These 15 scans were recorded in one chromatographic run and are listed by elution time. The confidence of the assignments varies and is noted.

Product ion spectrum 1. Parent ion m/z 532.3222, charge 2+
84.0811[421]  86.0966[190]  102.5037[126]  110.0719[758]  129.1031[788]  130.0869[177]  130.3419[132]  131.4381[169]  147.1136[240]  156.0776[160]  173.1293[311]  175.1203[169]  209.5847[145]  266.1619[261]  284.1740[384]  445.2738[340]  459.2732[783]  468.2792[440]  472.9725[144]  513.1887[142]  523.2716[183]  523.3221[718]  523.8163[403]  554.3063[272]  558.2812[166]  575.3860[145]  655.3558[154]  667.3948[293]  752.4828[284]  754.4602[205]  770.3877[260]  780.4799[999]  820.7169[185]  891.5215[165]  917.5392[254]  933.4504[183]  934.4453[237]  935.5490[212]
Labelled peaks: none made
Possible sequences: not identified

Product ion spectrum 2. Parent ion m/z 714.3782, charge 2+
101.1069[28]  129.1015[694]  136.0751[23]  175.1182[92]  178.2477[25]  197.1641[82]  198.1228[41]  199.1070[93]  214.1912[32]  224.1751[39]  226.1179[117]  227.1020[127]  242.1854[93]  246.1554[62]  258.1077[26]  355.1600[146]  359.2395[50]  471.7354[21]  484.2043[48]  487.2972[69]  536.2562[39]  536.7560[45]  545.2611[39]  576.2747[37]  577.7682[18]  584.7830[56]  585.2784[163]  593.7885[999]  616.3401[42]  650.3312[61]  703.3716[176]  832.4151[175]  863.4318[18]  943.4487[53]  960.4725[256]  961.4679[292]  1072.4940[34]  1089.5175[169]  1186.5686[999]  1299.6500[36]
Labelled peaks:
175.1182,y1+
246.1554,y2+
359.2395,y3+
487.2972,y4+
616.3401,y5+
703.3716,y6+
832.4151,y7+
960.4725,y8+
1089.5175,y9+
545.2611,y9++
1186.5686,y10+
593.7885,y10++
1299.6500,y11+
650.3312,y11++
242.1854,b2+
943.4487,y8-NH3+
471.7354,y8-H2O++
1072.4940,y9-NH3+
536.2562,y9-H2O++
584.7830,y10-H2O++
585.2784,y10-NH3++
224.1751,b2-H2O+
101.1069,a1+
214.1912,a2+
199.1070,int PQ[Deamidated]-CO
227.1020,int PQ[Deamidated]
258.1077,int Q[Deamidated]Q
355.1600,int PQ[Deamidated]Q
484.2043,int PQ[Deamidated]QE
536.7560,y9-H2O++ iso1
961.4679,y8+ iso1
Possible sequences:
1. KIPQ[Deamidated]QESEQLAR: more likely than not
2. KIPQQ[Deamidated]ESEQLAR: less likely
Same sequence; the site is what is uncertain.

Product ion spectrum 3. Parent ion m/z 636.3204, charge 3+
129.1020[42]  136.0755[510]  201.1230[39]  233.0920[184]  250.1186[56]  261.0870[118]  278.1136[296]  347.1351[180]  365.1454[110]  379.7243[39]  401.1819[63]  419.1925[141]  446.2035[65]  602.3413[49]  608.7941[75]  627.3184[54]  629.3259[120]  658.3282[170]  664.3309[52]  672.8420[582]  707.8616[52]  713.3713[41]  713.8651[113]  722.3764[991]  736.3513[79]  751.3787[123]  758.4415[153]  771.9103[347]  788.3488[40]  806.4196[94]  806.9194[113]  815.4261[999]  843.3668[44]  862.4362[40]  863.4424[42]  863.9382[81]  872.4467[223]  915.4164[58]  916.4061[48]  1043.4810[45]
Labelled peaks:
602.3413,y4+
758.4415,y5+
379.7243,y5++
629.3259,y10++
672.8420,y11++
722.3764,y12++
771.9103,y13++
815.4261,y14++
872.4467,y15++
278.1136,b2+
365.1454,b3+
129.1020,y1-H2O+
664.3309,y11-NH3++
713.3713,y12-H2O++
713.8651,y12-NH3++
806.4196,y14-H2O++
806.9194,y14-NH3++
863.4424,y15-H2O++
863.9382,y15-NH3++
261.0870,b2-NH3+
347.1351,b3-H2O+
446.2035,b4-H2O+
250.1186,a2+
136.0755,immonium Y
Possible sequences:
1. YNSVVSGAQQDRPRW[Oxidation]K: more likely than not

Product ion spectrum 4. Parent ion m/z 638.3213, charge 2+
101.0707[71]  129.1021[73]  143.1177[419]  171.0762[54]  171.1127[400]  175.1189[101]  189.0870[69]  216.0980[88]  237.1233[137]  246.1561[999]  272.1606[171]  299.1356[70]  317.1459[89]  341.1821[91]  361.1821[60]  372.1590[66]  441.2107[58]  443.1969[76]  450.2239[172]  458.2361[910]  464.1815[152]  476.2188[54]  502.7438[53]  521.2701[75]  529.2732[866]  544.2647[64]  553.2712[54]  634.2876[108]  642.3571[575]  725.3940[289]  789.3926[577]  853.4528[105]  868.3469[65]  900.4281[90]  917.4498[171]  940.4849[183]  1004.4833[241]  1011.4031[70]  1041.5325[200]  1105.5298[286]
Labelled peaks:
175.1189,y1+
246.1561,y2+
361.1821,y3+
458.2361,y4+
529.2732,y5+
642.3571,y6+
789.3926,y7+
917.4498,y8+
1004.4833,y9+
502.7438,y9++
1105.5298,y10+
553.2712,y10++
171.1127,b2+
272.1606,b3+
634.2876,b6+
441.2107,y4-NH3+
725.3940,y7-CH4SO+
853.4528,y8-CH4SO+
900.4281,y8-NH3+
450.2239,y8-H2O++
940.4849,y9-CH4SO+
1041.5325,y10-CH4SO+
521.2701,y10-CH4SO++
544.2647,y10-H2O++
341.1821,b4-H2O+
143.1177,a2+
171.0762,int TS-H2O
189.0870,int TS
216.0980,int SQ
299.1356,int TSQ-H2O
317.1459,int TSQ
464.1815,int TSQM[Oxidation]
476.2188,int SQM[Oxidation]I
101.0707,immonium Q
Possible sequences:
1. AVTSQM[Oxidation]IAPDAR: almost certain
Mass error: -0.7 ppm

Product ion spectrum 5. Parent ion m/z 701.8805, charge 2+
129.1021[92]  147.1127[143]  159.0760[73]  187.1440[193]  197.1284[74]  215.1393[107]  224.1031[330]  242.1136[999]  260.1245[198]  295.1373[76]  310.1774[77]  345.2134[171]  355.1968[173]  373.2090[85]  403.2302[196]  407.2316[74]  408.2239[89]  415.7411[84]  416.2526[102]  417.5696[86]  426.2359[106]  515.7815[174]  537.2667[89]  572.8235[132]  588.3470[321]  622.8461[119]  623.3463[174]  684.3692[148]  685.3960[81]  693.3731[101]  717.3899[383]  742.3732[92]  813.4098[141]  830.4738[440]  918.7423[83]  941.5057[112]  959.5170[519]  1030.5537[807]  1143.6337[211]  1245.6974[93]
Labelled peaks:
147.1127,y1+
403.2302,y4+
588.3470,y5+
717.3899,y6+
830.4738,y7+
415.7411,y7++
959.5170,y8+
1030.5537,y9+
515.7815,y9++
1143.6337,y10+
622.8461,y11++
159.0760,b2+
260.1245,b3+
373.2090,b4+
129.1021,y1-H2O+
407.2316,y7-NH3++
941.5057,y8-H2O+
242.1136,b3-H2O+
355.1968,b4-H2O+
426.2359,b5-H2O+
345.2134,a4+
693.3731,prec-NH3++
187.1440,int TL-CO
197.1284,int TL-H2O
215.1393,int TL
623.3463,y11++ iso1
Possible sequences:
1. GTTLAELEK[Carbamidomethyl]NAAK: more likely than not

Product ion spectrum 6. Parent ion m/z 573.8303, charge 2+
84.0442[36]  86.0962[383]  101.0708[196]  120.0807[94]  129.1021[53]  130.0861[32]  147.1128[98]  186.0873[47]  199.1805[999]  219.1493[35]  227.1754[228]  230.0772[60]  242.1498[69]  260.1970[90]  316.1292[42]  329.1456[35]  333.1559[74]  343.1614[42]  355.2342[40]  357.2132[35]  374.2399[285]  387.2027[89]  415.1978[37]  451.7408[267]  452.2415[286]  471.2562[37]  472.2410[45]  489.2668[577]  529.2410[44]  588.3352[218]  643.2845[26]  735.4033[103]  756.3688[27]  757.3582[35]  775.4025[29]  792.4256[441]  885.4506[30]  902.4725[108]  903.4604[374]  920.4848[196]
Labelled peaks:
147.1128,y1+
260.1970,y2+
374.2399,y3+
489.2668,y4+
588.3352,y5+
735.4033,y6+
792.4256,y7+
920.4848,y8+
227.1754,b2+
355.2342,b3+
129.1021,y1-H2O+
130.0861,y1-NH3+
357.2132,y3-NH3+
471.2562,y4-H2O+
472.2410,y4-NH3+
775.4025,y7-NH3+
903.4604,y8-NH3+
199.1805,a2+
186.0873,int QG
230.0772,int N[Deamidated]N
242.1498,int IQ
329.1456,int VN[Deamidated]N
333.1559,int QGF
343.1614,int N[Deamidated]NL
84.0442,immonium Q-NH3
86.0962,immonium L/I
101.0708,immonium Q
120.0807,immonium F
Possible sequences:
1. LIQGFVN[Deamidated]NLK: almost certain
Mass error: +1.4 ppm

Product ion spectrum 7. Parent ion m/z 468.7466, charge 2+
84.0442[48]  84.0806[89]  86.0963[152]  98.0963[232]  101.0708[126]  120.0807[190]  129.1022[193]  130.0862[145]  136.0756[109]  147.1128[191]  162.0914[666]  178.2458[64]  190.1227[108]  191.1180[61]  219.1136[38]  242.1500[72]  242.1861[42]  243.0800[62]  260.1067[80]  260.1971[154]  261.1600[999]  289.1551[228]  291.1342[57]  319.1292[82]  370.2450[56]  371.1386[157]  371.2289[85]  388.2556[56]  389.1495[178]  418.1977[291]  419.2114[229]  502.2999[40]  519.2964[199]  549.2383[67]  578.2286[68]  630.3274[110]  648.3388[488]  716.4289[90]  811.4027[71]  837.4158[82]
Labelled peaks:
147.1128,y1+
260.1971,y2+
388.2556,y3+
519.2964,y4+
648.3388,y5+
811.4027,y6+
289.1551,b2+
418.1977,b3+
549.2383,b4+
129.1022,y1-H2O+
130.0862,y1-NH3+
242.1861,y2-H2O+
370.2450,y3-H2O+
371.2289,y3-NH3+
630.3274,y5-H2O+
98.0963,a1+
261.1600,a2+
242.1500,int QL
260.1067,int MQ
371.1386,int EMQ-H2O
389.1495,int EMQ
84.0442,immonium E-H2O
84.0806,immonium K-NH3
86.0963,immonium L/I
101.0708,immonium Q
136.0756,immonium Y
Possible sequences:
1. [Delta:H(2)C(2)]-VYEMQLK: highly likely
Mass error: +0.0 ppm

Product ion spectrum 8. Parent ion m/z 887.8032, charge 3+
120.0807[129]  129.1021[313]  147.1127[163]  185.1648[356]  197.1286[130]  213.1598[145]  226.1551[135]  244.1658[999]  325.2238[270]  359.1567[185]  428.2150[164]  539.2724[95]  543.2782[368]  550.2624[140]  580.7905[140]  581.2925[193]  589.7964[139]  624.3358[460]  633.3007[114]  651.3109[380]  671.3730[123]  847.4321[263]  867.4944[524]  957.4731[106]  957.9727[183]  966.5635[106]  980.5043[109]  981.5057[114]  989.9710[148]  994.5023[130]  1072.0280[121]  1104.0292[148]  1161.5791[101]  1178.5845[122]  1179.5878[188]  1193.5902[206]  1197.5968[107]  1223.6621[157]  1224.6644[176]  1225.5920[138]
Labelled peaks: none made
Possible sequences: unidentified

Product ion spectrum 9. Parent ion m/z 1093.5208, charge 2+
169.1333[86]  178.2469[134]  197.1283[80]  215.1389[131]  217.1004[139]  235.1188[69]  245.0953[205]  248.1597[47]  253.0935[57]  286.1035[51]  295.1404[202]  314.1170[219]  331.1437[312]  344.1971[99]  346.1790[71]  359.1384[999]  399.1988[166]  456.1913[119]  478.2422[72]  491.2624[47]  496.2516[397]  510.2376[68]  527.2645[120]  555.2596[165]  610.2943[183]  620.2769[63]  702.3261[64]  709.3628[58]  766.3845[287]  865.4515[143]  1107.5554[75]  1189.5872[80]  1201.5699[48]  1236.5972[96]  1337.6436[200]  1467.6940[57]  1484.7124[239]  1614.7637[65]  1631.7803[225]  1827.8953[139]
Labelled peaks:
399.1988,y3+
496.2516,y4+
610.2943,y5+
709.3628,y6+
766.3845,y7+
865.4515,y8+
1107.5554,y10+
1236.5972,y11+
1337.6436,y12+
1484.7124,y13+
1631.7803,y14+
1827.8953,y16+
245.0953,b2+
359.1384,b3+
456.1913,b4+
555.2596,b5+
702.3261,b6+
478.2422,y4-H2O+
1467.6940,y13-NH3+
1614.7637,y14-NH3+
295.1404,b3-CH4SO+
491.2624,b5-CH4SO+
217.1004,a2+
331.1437,a3+
527.2645,a5+
169.1333,int PV-CO
197.1283,int PV
235.1188,int PH
253.0935,int HD
344.1971,int PVF
Possible sequences:
1. [Delta:H(2)C(2)]-M[Oxidation]ANPVFFTENQVGVNPHDK: highly likely
Mass error: +0.4 ppm

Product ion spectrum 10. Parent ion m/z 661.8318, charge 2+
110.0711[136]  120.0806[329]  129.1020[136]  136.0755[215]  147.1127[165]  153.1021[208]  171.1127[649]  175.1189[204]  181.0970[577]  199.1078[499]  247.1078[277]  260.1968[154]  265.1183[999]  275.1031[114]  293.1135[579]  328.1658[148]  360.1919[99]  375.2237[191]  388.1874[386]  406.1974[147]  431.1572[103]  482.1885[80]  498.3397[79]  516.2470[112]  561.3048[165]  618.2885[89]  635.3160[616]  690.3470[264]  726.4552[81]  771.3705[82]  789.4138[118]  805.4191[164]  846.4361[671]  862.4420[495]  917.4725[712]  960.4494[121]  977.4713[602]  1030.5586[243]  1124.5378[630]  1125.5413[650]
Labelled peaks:
147.1127,y1+
260.1968,y2+
375.2237,y3+
561.3048,y4+
690.3470,y5+
789.4138,y6+
846.4361,y7+
917.4725,y8+
1030.5586,y9+
293.1135,b2+
406.1974,b3+
129.1020,y1-H2O+
275.1031,b2-H2O+
388.1874,b3-H2O+
516.2470,b5-H2O+
265.1183,a2+
431.1572,int EWD
136.0755,immonium Y
Possible sequences:
1. EYLAGVEWDIK: almost certain
Mass error: -4.8 ppm

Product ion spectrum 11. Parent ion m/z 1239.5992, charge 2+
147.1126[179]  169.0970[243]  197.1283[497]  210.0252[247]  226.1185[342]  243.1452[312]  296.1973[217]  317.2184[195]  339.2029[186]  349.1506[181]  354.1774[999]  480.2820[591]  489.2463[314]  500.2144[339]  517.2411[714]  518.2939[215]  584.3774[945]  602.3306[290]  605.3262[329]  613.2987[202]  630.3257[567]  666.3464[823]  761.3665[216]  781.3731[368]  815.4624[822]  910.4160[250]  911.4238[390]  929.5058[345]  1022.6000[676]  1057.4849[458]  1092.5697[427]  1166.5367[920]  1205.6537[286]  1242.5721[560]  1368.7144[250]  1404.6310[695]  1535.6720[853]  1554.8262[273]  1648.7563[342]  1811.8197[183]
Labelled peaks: none made
Possible sequences: not identified

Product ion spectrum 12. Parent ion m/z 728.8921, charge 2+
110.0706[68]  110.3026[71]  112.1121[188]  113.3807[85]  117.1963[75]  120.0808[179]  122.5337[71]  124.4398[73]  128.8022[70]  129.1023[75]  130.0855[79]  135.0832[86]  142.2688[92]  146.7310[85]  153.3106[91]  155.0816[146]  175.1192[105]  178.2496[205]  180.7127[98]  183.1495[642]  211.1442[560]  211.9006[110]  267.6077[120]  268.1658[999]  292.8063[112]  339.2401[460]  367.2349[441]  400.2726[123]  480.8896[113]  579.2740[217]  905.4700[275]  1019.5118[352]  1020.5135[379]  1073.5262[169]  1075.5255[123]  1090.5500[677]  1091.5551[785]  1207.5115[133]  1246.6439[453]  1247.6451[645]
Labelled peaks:
175.1192,y1+
579.2740,y4+
905.4700,y7+
1019.5118,y8+
1090.5500,y9+
1246.6439,y11+
211.1442,b2+
268.1658,b3+
367.2349,b4+
1073.5262,y9-NH3+
112.1121,a1+
183.1495,a2+
339.2401,a4+
1020.5135,y8+ iso1
1091.5551,y9+ iso1
1247.6451,y11+ iso1
Possible sequences:
1. [Delta:H(2)C(2)]-LAGVANNLVC[Carbamidomethyl]LMR: highly likely
Mass error: +0.4 ppm

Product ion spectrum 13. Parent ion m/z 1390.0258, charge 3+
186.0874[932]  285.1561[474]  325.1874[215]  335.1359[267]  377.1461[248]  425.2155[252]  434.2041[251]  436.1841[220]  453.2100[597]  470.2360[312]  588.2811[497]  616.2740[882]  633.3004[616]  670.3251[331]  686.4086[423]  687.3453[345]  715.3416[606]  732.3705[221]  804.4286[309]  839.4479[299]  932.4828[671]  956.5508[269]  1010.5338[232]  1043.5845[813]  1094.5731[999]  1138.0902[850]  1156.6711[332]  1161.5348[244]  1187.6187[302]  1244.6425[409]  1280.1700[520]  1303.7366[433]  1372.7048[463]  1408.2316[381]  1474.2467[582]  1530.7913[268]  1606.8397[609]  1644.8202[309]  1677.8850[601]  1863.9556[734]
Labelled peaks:
686.4086,y6+
956.5508,y8+
1043.5845,y9+
1156.6711,y10+
1303.7366,y11+
1606.8397,y14+
1677.8850,y15+
839.4479,y15++
1863.9556,y16+
932.4828,y16++
1010.5338,y18++
1094.5731,y20++
1138.0902,y21++
1187.6187,y22++
1244.6425,y23++
1280.1700,y24++
1372.7048,y26++
1408.2316,y27++
1644.8202,y31++
186.0874,b2+
470.2360,b5+
633.3004,b6+
732.3705,b7+
453.2100,b5-NH3+
616.2740,b6-NH3+
715.3416,b7-NH3+
285.1561,int NIG
325.1874,int PAGV
335.1359,int GNY
377.1461,int FND
434.2041,int GNYV
Possible sequences:
1. ANIGNYVFNDLMAGQANVSPAGVWASSEFLSNRPIESIK picked at isotope +1: almost certain

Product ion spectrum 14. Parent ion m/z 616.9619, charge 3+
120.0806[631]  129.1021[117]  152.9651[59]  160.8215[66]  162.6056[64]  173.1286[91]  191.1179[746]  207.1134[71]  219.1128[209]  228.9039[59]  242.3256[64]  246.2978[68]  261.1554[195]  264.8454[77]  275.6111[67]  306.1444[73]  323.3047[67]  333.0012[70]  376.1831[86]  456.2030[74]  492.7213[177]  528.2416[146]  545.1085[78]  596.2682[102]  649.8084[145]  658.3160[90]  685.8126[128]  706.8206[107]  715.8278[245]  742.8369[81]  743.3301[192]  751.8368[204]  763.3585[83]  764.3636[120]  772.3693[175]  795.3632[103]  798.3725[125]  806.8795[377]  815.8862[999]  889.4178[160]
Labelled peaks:
261.1554,y2+
376.1831,y3+
596.2682,y5+
658.3160,y12++
715.8278,y13++
772.3693,y14++
815.8862,y15++
889.4178,y16++
219.1128,b2+
306.1444,b3+
129.1021,y1-H2O+
706.8206,y13-H2O++
763.3585,y14-H2O++
806.8795,y15-H2O++
191.1179,a2+
120.0806,immonium F
Possible sequences:
1. AFSIDGILEAVVGYDNK with a calcium ion in place of two protons (+37.947 Da); the site is not settled: highly likely

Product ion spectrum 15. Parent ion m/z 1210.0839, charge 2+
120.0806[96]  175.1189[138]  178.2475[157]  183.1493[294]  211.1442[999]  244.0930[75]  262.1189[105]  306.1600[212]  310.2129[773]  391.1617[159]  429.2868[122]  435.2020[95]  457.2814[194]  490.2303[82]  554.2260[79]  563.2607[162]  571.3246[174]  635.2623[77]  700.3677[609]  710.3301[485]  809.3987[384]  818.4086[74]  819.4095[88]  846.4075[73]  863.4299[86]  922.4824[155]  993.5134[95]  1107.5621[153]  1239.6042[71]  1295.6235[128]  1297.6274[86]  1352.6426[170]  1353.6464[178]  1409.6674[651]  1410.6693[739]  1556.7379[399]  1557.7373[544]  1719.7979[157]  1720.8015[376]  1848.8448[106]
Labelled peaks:
175.1189,y1+
306.1600,y2+
435.2020,y3+
563.2607,y4+
710.3301,y5+
809.3987,y6+
922.4824,y7+
993.5134,y8+
1107.5621,y9+
1295.6235,y11+
1352.6426,y12+
1409.6674,y13+
1556.7379,y14+
1719.7979,y15+
1848.8448,y16+
211.1442,b2+
310.2129,b3+
457.2814,b4+
571.3246,b5+
700.3677,b6+
863.4299,b7+
846.4075,b7-NH3+
183.1493,a2+
429.2868,a4+
244.0930,int NE
262.1189,int FN
391.1617,int FNE
490.2303,int VFNE
554.2260,int FNEY
120.0806,immonium F
1353.6464,y12+ iso1
1410.6693,y13+ iso1
1557.7373,y14+ iso1
Possible sequences:
1. [Delta:H(2)C(2)]-IAVFNEYFGGGMNAIVFQEMR: highly likely
Mass error: +1.3 ppm

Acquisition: The biological material was derived from Prevotella intermedia ATCC 25611 = DSM 20706. For digestion, trypsin was used. MS instrument: Orbitrap Fusion Lumos.